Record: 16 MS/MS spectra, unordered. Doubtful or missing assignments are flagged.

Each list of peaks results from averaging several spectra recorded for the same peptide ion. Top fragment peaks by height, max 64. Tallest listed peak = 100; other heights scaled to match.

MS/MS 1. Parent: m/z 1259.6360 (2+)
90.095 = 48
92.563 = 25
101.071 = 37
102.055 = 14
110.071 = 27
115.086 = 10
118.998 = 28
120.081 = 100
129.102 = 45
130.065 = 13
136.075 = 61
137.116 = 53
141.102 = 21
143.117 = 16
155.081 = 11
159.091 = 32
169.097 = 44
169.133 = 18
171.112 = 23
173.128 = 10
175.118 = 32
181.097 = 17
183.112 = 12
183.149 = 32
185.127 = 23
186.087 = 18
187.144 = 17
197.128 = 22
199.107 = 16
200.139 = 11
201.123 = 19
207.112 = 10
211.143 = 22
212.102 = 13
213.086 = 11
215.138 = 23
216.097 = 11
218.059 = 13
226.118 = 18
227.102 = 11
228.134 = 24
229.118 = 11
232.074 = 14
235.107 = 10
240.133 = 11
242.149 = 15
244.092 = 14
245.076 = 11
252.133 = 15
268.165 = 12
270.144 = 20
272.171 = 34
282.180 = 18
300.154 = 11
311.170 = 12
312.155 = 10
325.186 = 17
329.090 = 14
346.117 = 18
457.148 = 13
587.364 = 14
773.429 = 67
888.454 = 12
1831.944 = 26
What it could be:
1. LEGGCQVPIGSYAELIDGEIWLR - 0.90
PTMs: none
Cleavages seen: 6 of 22
Peak assignments: 101.071 is immonium Q | 102.055 is immonium E | 136.075 is immonium Y | 159.091 is immonium W | 175.118 is y1 | 215.138 is a2 | 218.059 is int GGC | 244.092 is int EGG | 268.165 is int PIG | 300.154 is b3 | 325.186 is int QVP | 346.117 is int GGCQ | 587.364 is y4 | 773.429 is y6 | 888.454 is y7 | 1831.944 is y16

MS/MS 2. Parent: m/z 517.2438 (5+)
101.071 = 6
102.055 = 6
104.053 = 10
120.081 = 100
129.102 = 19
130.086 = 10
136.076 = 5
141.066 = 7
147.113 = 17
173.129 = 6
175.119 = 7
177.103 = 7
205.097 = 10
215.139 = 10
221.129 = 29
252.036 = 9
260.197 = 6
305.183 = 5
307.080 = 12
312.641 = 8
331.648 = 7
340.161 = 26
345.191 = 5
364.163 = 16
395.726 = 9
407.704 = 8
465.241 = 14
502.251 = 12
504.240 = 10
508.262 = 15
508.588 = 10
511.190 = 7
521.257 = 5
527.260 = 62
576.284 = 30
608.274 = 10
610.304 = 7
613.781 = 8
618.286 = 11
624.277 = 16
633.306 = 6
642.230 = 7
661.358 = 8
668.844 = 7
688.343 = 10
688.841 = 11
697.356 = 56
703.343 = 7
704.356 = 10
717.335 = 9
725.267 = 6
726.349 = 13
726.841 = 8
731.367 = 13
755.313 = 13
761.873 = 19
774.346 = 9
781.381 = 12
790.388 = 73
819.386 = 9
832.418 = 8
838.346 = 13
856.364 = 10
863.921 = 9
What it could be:
1. LGSHNDMTFGEGTSSRDTLRDSAK - 0.90
PTMs: none
Cleavages seen: 10 of 23
Peak assignments: 102.055 is immonium E | 104.053 is immonium M | 120.081 is immonium F | 129.102 is y1-18 | 130.086 is y1-17 | 147.113 is y1 | 177.103 is int FG-28 | 205.097 is int FG | 215.139 is int TL | 305.183 is y3 | 312.641 is b6^2 | 395.726 is y7^2 | 465.241 is y13^3 | 527.260 is y15^3 | 576.284 is y16^3 | 624.277 is b6 | 668.844 is y12^2 | 688.343 is y13-18^2 | 688.841 is y13-17^2 | 697.356 is y13^2 | 755.313 is b7 | 761.873 is y14^2 | 781.381 is y15-18^2 | 790.388 is y15^2 | 838.346 is b8-18 | 856.364 is b8 | 863.921 is y16^2

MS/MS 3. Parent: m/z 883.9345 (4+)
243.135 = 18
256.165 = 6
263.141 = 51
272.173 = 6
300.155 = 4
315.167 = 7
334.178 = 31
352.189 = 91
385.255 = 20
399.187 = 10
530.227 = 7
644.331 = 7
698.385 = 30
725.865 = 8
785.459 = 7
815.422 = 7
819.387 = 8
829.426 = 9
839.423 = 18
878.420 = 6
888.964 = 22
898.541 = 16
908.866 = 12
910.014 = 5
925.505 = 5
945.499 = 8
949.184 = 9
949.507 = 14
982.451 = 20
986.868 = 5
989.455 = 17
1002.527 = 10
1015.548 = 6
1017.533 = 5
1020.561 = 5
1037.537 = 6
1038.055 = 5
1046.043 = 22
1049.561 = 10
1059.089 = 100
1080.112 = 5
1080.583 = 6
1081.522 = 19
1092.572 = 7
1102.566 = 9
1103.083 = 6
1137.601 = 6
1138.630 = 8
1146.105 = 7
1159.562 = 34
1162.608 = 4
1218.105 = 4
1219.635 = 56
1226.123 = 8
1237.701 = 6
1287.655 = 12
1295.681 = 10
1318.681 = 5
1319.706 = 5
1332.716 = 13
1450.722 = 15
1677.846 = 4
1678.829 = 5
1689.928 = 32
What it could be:
1. LEADKDFYVC[+57.0215]SLSN[+0.9840]LVNIYKGLC[+57.0215]MPTDLPR - 0.98
PTMs: carbamidomethylation on C10, deamidation on N14 and carbamidomethylation on C23
Cleavages seen: 16 of 29
Peak assignments: 243.135 is b2 | 272.173 is y2 | 315.167 is int ADK | 385.255 is y3 | 644.331 is y11^2 | 698.385 is y6 | 725.865 is y12^2 | 819.387 is b7 | 829.426 is y7 | 839.423 is y14^2 | 888.964 is y15^2 | 945.499 is y16^2 | 982.451 is b8 | 989.455 is y8 | 1037.537 is y18-18^2 | 1038.055 is y18-18^2 13C | 1081.522 is b9 | 1103.083 is y19^2 | 1159.562 is y10 | 1218.105 is y21-17^2 | 1287.655 is y11 | 1450.722 is y12 | 1677.846 is y14 | 1678.829 is y14 13C

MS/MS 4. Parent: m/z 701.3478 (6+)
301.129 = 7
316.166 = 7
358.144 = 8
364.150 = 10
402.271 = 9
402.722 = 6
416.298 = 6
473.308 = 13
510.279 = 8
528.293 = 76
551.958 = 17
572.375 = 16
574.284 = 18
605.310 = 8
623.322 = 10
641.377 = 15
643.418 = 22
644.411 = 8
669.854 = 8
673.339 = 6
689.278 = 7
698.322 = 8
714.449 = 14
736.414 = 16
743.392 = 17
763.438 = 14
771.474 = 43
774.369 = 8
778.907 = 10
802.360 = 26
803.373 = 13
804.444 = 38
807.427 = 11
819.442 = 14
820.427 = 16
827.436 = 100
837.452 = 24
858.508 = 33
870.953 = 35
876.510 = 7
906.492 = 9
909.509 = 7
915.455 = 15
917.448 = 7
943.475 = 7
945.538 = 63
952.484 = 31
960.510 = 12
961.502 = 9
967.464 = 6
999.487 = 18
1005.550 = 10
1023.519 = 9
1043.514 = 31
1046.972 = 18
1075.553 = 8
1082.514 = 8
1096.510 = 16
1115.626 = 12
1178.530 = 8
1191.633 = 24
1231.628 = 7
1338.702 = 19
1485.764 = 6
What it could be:
1. KYMLSLTWNAPMEAFTEKDQFFHGVGVDGVYLPFHK - 0.90
PTMs: none
Cleavages seen: 10 of 35
Peak assignments: 301.129 is int WN | 358.144 is int PME | 402.722 is y6^2 | 510.279 is y4-18 | 528.293 is y4 | 605.310 is b5-18 | 623.322 is b5 | 641.377 is y5 | 736.414 is b6 | 774.369 is b13-18^2 | 804.444 is y6 | 819.442 is b7-18 | 820.427 is b7-17 | 827.436 is y15-18^2 | 837.452 is b7 | 960.510 is y8 | 961.502 is y8 13C | 1023.519 is b8 | 1043.514 is b27^3 | 1075.553 is y9 | 1231.628 is y11

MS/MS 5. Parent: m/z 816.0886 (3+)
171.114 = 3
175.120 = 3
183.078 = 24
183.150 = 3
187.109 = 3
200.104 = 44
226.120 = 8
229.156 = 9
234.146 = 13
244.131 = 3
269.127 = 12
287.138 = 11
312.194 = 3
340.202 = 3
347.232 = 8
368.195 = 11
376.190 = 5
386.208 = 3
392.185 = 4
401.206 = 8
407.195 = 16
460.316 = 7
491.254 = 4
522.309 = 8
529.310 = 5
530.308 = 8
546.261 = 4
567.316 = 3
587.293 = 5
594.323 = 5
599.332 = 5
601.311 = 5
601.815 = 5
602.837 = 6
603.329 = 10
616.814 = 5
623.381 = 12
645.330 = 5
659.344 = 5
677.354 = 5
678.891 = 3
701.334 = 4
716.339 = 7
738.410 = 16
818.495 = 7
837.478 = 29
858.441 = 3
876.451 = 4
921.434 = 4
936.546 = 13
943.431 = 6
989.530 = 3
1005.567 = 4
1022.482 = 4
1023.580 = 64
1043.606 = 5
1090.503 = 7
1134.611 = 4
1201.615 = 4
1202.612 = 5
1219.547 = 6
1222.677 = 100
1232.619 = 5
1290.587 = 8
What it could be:
1. KTQHPLLPGAIAEFNQYEFSR - 0.90
PTMs: none
Cleavages seen: 8 of 20
Peak assignments: 175.120 is y1 | 340.202 is b3-18 | 522.309 is b10^2 | 678.891 is b13^2 | 701.334 is y5 | 818.495 is b7 | 943.431 is y7 | 1043.606 is b10 | 1090.503 is y8 | 1219.547 is y9 | 1290.587 is y10

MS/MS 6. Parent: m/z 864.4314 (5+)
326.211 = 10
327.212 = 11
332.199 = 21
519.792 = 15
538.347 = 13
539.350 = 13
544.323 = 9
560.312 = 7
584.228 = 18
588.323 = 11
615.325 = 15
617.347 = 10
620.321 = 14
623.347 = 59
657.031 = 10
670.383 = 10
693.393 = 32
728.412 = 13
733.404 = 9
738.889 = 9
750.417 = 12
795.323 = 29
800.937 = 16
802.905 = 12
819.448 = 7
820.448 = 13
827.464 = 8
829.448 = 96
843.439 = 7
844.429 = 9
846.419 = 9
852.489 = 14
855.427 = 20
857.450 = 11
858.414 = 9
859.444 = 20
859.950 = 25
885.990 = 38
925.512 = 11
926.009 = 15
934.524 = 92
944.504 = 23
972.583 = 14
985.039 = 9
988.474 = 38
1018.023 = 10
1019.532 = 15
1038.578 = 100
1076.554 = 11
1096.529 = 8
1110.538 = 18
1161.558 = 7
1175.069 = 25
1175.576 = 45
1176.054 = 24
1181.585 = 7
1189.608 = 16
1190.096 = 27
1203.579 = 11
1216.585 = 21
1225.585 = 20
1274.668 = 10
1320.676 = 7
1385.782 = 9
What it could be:
1. LFALDKMAEGPFPEHYEPFETPLGTN[+0.9840]PLHPNVISNPAAR - 0.90
PTMs: deamidation on N26
Cleavages seen: 15 of 38
Peak assignments: 332.199 is b3 | 519.792 is y10^2 | 560.312 is b5 | 588.323 is y11^2 | 615.325 is y6 | 693.393 is y13^2 | 728.412 is y7 | 819.448 is b7 | 926.009 is y18-18^2 | 988.474 is b17^2 | 1019.532 is b9 | 1038.578 is y10 | 1076.554 is b10 | 1110.538 is b19^2 | 1175.069 is b20^2 | 1175.576 is b20^2 13C | 1216.585 is b21-18^2 | 1225.585 is b21^2 | 1320.676 is b12 | 1385.782 is y13

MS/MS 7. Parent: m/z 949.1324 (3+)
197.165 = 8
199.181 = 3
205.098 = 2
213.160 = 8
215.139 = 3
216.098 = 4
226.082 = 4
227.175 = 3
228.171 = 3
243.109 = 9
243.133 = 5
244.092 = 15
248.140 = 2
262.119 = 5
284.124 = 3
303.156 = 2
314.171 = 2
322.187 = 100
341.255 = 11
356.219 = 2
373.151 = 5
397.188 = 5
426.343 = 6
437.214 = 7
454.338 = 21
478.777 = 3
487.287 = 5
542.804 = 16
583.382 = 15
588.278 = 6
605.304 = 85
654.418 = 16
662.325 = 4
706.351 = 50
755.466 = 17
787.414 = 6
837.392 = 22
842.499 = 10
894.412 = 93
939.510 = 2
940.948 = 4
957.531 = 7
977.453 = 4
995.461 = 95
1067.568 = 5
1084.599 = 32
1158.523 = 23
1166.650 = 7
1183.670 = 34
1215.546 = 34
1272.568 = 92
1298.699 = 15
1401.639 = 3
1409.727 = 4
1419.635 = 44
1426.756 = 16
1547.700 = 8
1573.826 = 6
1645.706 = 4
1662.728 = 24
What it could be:
1. KVLIEATSNQVN[+0.9840]QFGGYTGMTPADFR - 0.99
PTMs: deamidation on N12
Cleavages seen: 22 of 25
Peak assignments: 199.181 is int LI-28 | 205.098 is int FG | 213.160 is int VL | 215.139 is int IE-28 | 216.098 is int N[+0.9840]Q-28 | 227.175 is int LI | 228.171 is b2 | 243.109 is int NQ | 243.133 is int IE | 244.092 is int N[+0.9840]Q | 262.119 is int FGG | 284.124 is int PAD | 303.156 is y5^2 | 314.171 is int IEA | 322.187 is y2 | 341.255 is b3 | 356.219 is int LIE | 426.343 is a4 | 437.214 is y3 | 454.338 is b4 | 478.777 is b9^2 | 542.804 is b10^2 | 583.382 is b5 | 588.278 is y5-17 | 605.304 is y5 | 654.418 is b6 | 706.351 is y6 | 755.466 is b7 | 787.414 is b14^2 | 837.392 is y7 | 842.499 is b8 | 894.412 is y8 | 939.510 is b9-17 | 977.453 is y9-18 | 995.461 is y9 | 1067.568 is b10-17 | 1084.599 is b10 | 1158.523 is y10 | 1166.650 is b11-17 | 1183.670 is b11 | 1215.546 is y11 | 1272.568 is y12 | 1298.699 is b12 | 1409.727 is b13-17 | 1419.635 is y13 | 1426.756 is b13 | 1547.700 is y14 | 1573.826 is b14 | 1645.706 is y15-17 | 1662.728 is y15

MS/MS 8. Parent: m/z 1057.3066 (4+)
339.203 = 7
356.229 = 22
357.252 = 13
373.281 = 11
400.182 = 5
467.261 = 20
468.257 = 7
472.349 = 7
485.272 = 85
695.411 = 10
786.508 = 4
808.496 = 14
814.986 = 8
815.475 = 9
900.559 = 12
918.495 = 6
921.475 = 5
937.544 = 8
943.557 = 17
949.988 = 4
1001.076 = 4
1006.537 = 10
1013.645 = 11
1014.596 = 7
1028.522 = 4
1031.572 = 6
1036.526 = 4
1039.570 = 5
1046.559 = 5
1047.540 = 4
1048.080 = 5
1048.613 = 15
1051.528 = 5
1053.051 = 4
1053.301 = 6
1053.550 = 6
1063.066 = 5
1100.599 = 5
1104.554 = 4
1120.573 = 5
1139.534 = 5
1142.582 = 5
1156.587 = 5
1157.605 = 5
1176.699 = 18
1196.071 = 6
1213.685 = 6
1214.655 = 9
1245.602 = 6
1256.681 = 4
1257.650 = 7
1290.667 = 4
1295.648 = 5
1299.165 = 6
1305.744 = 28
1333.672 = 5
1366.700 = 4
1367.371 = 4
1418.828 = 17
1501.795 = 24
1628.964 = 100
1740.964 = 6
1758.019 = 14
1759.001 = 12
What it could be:
1. KVEVMNTDAEGRLVLADGLIDASAQKPEMIIDAATLTGAAK - 0.90
PTMs: none
Cleavages seen: 13 of 40
Peak assignments: 339.203 is b3-18 | 918.495 is y10 | 921.475 is b17^2 | 949.988 is b18^2 | 1006.537 is b19^2 | 1031.572 is y11 | 1051.528 is y21^2 | 1053.051 is prec-17^4 | 1053.301 is prec-17^4 13C | 1053.550 is prec-17^4 13C2 | 1063.066 is b20^2 | 1120.573 is b21^2 | 1257.650 is y37^3 | 1290.667 is y38^3 | 1299.165 is b25^2 | 1333.672 is y39^3 | 1366.700 is y40^3 | 1501.795 is y15

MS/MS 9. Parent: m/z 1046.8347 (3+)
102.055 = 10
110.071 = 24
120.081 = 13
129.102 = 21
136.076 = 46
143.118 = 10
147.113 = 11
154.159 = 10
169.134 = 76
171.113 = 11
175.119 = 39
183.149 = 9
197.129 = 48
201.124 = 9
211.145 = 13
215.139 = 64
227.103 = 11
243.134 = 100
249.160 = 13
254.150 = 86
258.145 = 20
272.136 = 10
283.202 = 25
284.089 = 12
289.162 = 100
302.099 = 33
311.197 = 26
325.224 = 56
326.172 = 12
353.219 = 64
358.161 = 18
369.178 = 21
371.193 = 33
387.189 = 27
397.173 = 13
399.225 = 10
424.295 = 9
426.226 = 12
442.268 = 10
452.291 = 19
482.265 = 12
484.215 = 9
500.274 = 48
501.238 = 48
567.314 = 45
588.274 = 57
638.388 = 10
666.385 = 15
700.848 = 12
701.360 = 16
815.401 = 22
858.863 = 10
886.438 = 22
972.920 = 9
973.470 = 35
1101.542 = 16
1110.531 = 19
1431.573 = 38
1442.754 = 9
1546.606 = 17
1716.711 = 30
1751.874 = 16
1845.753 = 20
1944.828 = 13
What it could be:
1. LEDGLPVGVVDVVEGLDGC[+162.0528]HSANISPDNR - 0.90
PTMs: a hexose on C19
Cleavages seen: 11 of 28
Peak assignments: 102.055 is immonium E | 110.071 is immonium H | 175.119 is y1 | 215.139 is a2 | 243.134 is b2 | 254.150 is int PVG | 272.136 is y2-17 | 284.089 is int EDG-18 | 289.162 is y2 | 302.099 is int EDG | 353.219 is int PVGV | 358.161 is b3 | 371.193 is int GVVD | 397.173 is b4-18 | 399.225 is int VEGL | 452.291 is int PVGVV | 484.215 is y4-17 | 501.238 is y4 | 567.314 is int PVGVVD | 588.274 is y5 | 701.360 is y6 | 815.401 is y7 | 886.438 is y8 | 973.470 is y9 | 1110.531 is y10

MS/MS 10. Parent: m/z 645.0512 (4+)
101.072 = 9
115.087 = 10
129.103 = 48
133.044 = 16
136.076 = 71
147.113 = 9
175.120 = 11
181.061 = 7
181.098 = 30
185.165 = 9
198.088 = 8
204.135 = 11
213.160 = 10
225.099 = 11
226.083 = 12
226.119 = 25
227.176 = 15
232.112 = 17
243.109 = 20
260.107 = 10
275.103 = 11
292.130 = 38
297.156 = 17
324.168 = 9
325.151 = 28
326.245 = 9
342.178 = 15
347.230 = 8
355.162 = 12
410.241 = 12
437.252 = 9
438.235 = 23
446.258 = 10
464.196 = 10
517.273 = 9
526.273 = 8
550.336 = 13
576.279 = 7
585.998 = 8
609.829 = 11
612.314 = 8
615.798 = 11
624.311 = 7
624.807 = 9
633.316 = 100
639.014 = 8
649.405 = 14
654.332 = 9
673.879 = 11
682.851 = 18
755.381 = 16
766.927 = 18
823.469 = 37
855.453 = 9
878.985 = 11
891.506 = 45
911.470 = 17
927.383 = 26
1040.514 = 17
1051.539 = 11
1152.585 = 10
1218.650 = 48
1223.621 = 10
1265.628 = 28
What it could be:
1. LC[+57.0215]EHC[+57.0215]LNPAC[+57.0215]VATC[+57.0215]PSGAIYKR - 0.90
PTMs: carbamidomethylation on C2, carbamidomethylation on C5, carbamidomethylation on C10 and carbamidomethylation on C14
Cleavages seen: 6 of 21
Peak assignments: 133.044 is immonium C(cam) | 136.076 is immonium Y | 175.120 is y1 | 437.252 is y8-18^2 | 446.258 is y8^2 | 464.196 is b7^2 | 526.273 is y9^2 | 612.314 is y11^2 | 891.506 is y8 | 927.383 is b7 | 1051.539 is y9 | 1152.585 is y10 | 1223.621 is y11

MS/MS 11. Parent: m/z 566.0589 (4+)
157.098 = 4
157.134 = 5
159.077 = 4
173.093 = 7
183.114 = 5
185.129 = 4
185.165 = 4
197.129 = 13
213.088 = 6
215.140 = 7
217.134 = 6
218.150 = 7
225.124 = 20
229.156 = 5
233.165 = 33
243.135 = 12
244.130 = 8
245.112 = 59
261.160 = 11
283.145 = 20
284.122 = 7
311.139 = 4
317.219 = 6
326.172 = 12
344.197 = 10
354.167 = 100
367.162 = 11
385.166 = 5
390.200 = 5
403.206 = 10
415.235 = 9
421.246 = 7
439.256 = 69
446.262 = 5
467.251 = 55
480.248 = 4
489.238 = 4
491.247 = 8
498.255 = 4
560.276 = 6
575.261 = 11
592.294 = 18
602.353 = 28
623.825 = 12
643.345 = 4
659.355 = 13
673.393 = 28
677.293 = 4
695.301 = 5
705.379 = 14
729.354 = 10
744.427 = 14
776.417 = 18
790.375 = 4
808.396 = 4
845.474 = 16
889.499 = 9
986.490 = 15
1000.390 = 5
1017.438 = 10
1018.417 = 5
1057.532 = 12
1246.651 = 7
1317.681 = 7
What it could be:
1. LFGSIGTRDIADAVTAAGVEVAK - 0.90
PTMs: none
Cleavages seen: 10 of 22
Peak assignments: 218.150 is y2 | 233.165 is a2 | 244.130 is int TAA | 261.160 is b2 | 317.219 is y3 | 446.262 is y4 | 602.353 is y6 | 623.825 is b12^2 | 673.393 is y7 | 744.427 is y8 | 845.474 is y9 | 1246.651 is b12 | 1317.681 is b13

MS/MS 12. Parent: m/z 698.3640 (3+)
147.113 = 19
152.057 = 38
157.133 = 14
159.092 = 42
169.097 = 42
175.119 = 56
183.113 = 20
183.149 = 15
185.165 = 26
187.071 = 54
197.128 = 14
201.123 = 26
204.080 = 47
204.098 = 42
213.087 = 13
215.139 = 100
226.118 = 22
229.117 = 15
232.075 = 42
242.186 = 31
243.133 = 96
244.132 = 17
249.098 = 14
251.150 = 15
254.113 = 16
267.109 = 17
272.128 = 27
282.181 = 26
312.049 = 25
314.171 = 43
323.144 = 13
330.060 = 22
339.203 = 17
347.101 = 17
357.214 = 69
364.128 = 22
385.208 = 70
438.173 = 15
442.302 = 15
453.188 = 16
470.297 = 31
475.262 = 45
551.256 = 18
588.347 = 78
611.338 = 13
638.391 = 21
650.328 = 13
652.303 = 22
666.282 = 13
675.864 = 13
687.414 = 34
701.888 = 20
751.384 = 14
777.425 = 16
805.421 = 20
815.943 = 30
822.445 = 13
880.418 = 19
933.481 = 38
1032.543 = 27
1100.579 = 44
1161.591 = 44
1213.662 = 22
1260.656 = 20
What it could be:
1. LEALWEHLGN[+0.9840]NQVLSVNR - 0.50
2. LEALWEHLGNN[+0.9840]QVLSVNR - 0.40
Too few site-determining ions to place the modification firmly.
Peak assignments under the best match: 159.092 is immonium W | 175.119 is y1 | 215.139 is a2 | 243.133 is b2 | 244.132 is b2 13C | 314.171 is b3 | 453.188 is int WEH | 475.262 is y4 | 588.347 is y5 | 687.414 is y6

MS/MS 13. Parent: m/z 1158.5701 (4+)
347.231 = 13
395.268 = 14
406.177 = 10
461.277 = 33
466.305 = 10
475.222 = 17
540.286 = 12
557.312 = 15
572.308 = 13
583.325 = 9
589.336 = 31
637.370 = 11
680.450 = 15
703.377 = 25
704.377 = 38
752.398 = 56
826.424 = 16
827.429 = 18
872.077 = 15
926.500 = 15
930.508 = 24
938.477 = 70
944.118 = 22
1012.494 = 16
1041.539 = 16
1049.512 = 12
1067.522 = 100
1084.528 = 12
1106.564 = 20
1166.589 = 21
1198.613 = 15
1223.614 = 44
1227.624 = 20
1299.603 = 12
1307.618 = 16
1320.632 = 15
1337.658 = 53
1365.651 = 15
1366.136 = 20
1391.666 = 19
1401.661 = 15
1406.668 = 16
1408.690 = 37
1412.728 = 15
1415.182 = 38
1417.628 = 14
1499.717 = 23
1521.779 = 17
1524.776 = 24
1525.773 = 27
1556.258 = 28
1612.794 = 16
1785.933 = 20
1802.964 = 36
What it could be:
1. KPPFPATSGAWGKPTC[+57.0215]VN[+0.9840]N[+0.9840]VETLC[+57.0215]N[+0.9840]VPAILANGVEWYQNISK - 0.90
PTMs: carbamidomethylation on C16, deamidation on N18, deamidation on N19, carbamidomethylation on C24 and deamidation on N25
Cleavages seen: 13 of 41
Peak assignments: 347.231 is y3 | 395.268 is int PAIL | 406.177 is int YQN | 461.277 is y4 | 466.305 is int PAILA | 572.308 is y5-17 | 589.336 is y5 | 703.377 is b14-17^2 | 752.398 is y6 | 938.477 is y7 | 1049.512 is y8-18 | 1067.522 is y8 | 1166.589 is y9 | 1223.614 is y10 | 1299.603 is b24-17^2 | 1320.632 is y11-17 | 1337.658 is y11 | 1365.651 is b25^2 | 1366.136 is b25^2 13C | 1391.666 is y12-17 | 1406.668 is b26-17^2 | 1408.690 is y12 | 1415.182 is b26^2 | 1521.779 is y13 | 1785.933 is y16-17 | 1802.964 is y16

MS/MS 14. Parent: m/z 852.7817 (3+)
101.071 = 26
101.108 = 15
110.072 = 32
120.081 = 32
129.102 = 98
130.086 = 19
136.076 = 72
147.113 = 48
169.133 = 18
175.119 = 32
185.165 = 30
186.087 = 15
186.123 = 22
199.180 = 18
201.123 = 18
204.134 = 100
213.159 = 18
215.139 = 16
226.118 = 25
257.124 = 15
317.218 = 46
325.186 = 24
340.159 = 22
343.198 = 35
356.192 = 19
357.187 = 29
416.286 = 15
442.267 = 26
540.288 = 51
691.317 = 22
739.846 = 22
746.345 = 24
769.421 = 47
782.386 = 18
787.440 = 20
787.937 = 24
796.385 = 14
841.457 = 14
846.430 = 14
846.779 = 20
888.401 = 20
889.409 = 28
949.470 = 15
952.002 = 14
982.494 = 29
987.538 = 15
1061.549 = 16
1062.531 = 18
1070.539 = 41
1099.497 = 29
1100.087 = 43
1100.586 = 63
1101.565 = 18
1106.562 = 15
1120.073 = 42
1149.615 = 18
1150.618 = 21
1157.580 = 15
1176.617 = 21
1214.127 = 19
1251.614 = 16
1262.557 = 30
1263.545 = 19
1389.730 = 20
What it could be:
1. KNN[+0.9840]PQATIDIAPTFRDDLEVIGK - 0.60
2. KN[+0.9840]NPQATIDIAPTFRDDLEVIGK - 0.25
Too few site-determining ions to place the modification firmly.
Peak assignments under the best match: 101.071 is immonium Q | 101.108 is a1 | 120.081 is immonium F | 129.102 is y1-18 | 130.086 is y1-17 | 147.113 is y1 | 186.123 is y2-18 | 204.134 is y2 | 226.118 is b2-17 | 317.218 is y3 | 340.159 is b3-18 | 416.286 is y4 | 787.440 is y14^2 | 787.937 is y14^2 13C | 846.779 is prec-18^3 | 952.002 is y17^2 | 987.538 is y18^2 | 1062.531 is b19-17^2 | 1100.087 is y20^2 | 1100.586 is y20^2 13C | 1157.580 is y21^2 | 1389.730 is y12

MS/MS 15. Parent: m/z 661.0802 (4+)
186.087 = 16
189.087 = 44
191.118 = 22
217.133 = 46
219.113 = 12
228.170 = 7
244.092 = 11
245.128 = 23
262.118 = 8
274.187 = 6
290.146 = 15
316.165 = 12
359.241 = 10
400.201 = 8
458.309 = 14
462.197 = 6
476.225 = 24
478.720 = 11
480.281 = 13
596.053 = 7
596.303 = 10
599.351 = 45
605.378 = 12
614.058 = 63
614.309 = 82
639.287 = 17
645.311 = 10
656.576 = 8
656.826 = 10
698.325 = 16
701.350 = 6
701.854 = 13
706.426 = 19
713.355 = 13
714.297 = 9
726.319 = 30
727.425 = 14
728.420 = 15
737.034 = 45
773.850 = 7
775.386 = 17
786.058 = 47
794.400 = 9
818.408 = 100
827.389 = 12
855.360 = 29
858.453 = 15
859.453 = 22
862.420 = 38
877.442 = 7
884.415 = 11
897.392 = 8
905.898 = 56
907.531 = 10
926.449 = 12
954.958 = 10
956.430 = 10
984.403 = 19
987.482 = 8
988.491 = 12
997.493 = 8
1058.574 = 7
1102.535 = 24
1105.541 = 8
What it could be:
1. KVPGYLEEEGAN[+0.9840]KSSN[+0.9840]TETFVAIR - 0.90
PTMs: deamidation on N12 and deamidation on N16
Cleavages seen: 6 of 23
Peak assignments: 228.170 is b2 | 359.241 is y3 | 458.309 is y4 | 605.378 is y5 | 656.576 is prec-18^4 | 656.826 is prec-17^4 | 706.426 is y6 | 1102.535 is b10

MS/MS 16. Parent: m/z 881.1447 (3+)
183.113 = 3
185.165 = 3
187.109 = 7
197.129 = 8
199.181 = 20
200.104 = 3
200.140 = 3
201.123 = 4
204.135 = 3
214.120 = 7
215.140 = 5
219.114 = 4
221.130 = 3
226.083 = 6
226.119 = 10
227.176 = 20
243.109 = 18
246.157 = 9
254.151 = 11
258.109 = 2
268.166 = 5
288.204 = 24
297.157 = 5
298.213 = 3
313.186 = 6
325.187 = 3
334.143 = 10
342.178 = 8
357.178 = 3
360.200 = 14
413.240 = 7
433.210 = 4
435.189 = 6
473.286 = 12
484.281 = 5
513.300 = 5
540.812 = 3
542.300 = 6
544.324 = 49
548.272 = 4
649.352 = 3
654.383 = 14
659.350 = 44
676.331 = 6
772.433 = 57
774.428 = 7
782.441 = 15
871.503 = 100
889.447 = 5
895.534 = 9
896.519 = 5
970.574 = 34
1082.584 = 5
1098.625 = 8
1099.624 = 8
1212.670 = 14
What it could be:
1. LLADAGIQLTFADVN[+0.9840]QVVLDALNAR - 0.98
PTMs: deamidation on N15
Cleavages seen: 16 of 24
Peak assignments: 197.129 is int LT-18 | 199.181 is a2 | 215.140 is int LT | 219.114 is int FA | 227.176 is b2 | 246.157 is y2 | 258.109 is int ADA | 298.213 is b3 | 334.143 is int FAD | 357.178 is int DAGI | 360.200 is y3 | 413.240 is b4 | 433.210 is int FADV | 435.189 is int TFAD | 473.286 is y4 | 484.281 is b5 | 540.812 is y10-18^2 | 544.324 is y5 | 654.383 is b7 | 659.350 is y6 | 772.433 is y7 | 782.441 is b8 | 871.503 is y8 | 895.534 is b9 | 970.574 is y9 | 1098.625 is y10 | 1099.624 is y10 13C

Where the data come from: The sample was sourced from Escherichia coli. Fragmented using HCD.